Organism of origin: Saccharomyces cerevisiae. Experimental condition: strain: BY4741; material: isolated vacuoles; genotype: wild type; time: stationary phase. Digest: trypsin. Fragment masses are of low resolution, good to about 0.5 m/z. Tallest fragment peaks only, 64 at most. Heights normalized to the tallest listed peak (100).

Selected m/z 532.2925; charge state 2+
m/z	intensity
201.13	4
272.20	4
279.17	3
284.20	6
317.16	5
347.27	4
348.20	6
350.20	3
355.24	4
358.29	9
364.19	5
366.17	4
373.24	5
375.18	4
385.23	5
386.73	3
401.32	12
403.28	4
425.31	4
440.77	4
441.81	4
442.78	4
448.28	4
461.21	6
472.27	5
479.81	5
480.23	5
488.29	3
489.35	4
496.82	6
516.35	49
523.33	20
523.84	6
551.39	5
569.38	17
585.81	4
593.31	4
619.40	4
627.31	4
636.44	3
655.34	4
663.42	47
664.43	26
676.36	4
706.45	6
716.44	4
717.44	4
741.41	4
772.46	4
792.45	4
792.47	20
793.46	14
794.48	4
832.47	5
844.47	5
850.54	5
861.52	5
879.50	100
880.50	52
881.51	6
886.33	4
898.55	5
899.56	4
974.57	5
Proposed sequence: ALSEFDIIR (99%)
Formula: C48H78N12O15
Matched intensity: 59%
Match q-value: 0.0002
Protein's organism: Saccharomyces cerevisiae
Labelled peaks: 401.32 y_3; 516.35 y_4; 663.42 y_5; 792.47 y_6; 879.50 y_7; 272.20 b_3; 974.57 y_8-18; 373.24 a_4; 523.33 precursor-18^2; 664.43 y_5 M+1; 793.46 y_6 M+1; 880.50 y_7 M+1